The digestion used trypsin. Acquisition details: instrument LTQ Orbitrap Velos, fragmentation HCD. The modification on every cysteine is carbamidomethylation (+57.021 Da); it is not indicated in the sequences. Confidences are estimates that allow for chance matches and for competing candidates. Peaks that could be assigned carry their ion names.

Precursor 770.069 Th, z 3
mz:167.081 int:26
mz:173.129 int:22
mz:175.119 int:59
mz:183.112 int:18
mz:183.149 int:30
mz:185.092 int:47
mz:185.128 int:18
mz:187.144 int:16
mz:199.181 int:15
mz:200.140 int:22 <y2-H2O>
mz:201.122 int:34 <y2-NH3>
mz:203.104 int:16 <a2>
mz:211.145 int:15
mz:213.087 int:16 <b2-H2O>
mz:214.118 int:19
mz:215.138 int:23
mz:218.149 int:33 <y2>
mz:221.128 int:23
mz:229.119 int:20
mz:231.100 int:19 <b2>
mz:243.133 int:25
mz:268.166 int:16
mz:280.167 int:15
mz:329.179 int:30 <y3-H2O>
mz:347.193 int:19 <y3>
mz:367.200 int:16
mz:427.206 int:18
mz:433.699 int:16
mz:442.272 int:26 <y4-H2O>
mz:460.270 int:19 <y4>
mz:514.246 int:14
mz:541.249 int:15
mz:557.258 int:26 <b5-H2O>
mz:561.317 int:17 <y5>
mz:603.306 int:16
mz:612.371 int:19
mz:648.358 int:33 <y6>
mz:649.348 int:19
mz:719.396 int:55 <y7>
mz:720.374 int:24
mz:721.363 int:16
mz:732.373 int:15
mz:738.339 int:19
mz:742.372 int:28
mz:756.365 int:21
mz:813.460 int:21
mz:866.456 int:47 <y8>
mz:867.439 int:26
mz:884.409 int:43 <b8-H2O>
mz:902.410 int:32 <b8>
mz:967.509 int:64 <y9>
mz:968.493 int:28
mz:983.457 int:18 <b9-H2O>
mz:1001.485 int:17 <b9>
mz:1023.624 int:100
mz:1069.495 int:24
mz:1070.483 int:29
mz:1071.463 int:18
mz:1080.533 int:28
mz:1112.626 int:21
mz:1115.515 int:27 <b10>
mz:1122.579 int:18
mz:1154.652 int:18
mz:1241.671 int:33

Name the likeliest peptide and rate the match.
ETEKSPTEVNLLTFASTLEAK [secure, 99%]

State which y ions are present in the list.
y2, y3, y4, y5, y6, y7, y8 and y9.

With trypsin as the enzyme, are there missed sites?
1 altogether: after K4.